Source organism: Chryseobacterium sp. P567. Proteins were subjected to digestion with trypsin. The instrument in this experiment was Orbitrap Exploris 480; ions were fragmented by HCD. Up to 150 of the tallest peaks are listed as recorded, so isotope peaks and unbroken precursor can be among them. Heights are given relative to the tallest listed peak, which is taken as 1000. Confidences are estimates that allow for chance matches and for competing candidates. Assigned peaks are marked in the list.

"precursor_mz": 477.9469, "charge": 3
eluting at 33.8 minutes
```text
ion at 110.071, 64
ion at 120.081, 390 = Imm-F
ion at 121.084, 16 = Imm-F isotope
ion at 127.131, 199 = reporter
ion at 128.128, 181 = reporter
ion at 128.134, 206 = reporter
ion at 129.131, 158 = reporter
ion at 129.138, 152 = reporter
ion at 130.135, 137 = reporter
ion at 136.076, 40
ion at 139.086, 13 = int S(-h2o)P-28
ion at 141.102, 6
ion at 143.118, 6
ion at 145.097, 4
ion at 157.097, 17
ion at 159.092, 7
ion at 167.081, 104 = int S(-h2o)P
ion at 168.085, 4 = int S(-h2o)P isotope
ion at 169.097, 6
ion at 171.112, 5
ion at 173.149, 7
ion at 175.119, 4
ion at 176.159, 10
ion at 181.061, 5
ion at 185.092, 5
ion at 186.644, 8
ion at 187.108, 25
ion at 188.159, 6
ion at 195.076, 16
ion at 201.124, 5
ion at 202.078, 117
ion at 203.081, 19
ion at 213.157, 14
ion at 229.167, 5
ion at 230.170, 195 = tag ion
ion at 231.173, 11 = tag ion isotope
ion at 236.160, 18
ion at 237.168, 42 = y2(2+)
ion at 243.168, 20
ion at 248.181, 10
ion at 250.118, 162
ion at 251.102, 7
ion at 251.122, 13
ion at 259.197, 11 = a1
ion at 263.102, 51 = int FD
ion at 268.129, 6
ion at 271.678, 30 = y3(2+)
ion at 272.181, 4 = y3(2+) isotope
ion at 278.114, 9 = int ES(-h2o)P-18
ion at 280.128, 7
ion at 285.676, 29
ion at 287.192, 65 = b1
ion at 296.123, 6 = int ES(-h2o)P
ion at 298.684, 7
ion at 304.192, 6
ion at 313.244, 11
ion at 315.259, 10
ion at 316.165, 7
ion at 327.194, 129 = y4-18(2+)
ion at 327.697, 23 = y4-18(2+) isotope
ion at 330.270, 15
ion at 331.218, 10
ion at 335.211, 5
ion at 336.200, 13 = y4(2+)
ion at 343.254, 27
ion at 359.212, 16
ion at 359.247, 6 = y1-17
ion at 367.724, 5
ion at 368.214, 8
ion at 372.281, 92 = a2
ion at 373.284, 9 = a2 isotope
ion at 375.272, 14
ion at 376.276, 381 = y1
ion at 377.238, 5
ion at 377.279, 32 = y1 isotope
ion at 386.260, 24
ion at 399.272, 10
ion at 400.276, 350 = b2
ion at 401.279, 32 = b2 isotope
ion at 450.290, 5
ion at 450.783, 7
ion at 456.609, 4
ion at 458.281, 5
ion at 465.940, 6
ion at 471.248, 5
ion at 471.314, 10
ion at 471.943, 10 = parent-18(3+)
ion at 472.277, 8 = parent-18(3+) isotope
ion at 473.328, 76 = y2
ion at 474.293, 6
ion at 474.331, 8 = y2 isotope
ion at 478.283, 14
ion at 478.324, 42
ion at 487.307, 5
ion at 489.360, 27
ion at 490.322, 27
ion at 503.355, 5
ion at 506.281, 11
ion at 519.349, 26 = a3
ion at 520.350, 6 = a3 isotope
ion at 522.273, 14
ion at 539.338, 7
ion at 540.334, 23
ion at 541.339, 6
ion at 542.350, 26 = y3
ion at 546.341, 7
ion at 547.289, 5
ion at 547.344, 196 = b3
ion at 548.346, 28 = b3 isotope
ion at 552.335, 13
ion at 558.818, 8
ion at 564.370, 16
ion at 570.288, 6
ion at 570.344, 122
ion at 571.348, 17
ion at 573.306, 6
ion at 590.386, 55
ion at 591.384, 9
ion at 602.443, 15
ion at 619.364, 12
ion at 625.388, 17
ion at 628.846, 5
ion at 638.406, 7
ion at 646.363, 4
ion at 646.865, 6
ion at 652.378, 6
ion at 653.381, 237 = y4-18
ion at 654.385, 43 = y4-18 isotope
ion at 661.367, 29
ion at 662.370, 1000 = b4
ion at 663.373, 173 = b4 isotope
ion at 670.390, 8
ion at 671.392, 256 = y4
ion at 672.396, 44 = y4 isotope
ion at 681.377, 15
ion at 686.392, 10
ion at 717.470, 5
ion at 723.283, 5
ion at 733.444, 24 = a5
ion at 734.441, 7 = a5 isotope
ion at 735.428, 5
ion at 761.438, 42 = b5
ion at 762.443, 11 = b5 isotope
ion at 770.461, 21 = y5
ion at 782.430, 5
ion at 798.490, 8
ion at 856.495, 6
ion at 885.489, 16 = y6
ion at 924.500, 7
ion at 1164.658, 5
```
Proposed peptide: (tmt)-GIFDVES(-h2o)PK(tmt) - fairly high, 85%
Modified residues: a TMT 6/10/11-plex tag on the N-terminus, dehydration on S7 and a TMT 6/10/11-plex tag on K9; Calculated mass: 1430.8175 Da; Precursor error: +0.9 ppm; Neutral mass: 1430.819 Da